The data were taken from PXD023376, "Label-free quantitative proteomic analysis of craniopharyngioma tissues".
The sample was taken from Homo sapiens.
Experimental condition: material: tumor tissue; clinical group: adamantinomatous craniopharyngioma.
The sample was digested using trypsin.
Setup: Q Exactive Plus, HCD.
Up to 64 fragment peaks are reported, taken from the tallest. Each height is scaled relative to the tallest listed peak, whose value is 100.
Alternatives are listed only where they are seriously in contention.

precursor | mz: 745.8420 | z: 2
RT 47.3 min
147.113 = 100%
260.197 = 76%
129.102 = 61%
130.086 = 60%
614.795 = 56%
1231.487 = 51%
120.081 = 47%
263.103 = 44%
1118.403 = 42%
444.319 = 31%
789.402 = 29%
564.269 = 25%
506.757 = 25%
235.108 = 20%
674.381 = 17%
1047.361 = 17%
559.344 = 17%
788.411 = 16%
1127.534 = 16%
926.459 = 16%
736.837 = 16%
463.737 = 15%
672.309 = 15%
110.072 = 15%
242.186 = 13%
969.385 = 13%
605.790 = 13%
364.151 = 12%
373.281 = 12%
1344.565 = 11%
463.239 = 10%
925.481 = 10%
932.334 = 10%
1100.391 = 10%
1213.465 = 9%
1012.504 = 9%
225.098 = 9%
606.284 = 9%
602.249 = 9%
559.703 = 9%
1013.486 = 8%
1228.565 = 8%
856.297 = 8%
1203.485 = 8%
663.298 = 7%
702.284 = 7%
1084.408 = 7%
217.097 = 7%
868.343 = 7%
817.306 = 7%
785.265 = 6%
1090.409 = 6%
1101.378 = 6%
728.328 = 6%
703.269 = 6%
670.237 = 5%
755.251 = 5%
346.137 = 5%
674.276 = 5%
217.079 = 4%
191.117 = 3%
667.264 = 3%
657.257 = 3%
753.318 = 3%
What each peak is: y1 147.11, y2 260.20, y3 373.28, y4 444.32, y5 559.34, y7 788.41, y8 925.48, y8++ 463.24, y9 1012.50, y9++ 506.76, y10 1127.53, y10++ 564.27, y11++ 614.80, y12++ 672.31, b2 263.10, b3 364.15, b6 703.27, b7 817.31, b8 932.33, b9 1047.36, b10 1118.40, b10++ 559.70, b11 1231.49, b12 1344.57, y1-H2O 129.10, y1-NH3 130.09, y2-H2O 242.19, y11-H2O++ 605.79, y11-NH3++ 606.28, y12-H2O++ 663.30, b3-H2O 346.14, b10-H2O 1100.39, b10-NH3 1101.38, b11-H2O 1213.47, a2 235.11, a10 1090.41, a11 1203.49, precursor-H2O++ 736.84, internal SH 225.10, immonium H 110.07, immonium F 120.08
Match: FDTN[+0.9840]SHNDDALLK
Conf.: about even, 60%
Close rivals: FDTNSHN[+0.9840]DDALLK (less likely, 35%)
Protein: Somatotropin (GH1, P01241); Protein positions: 172-184; Neutral mass: 1489.669 Da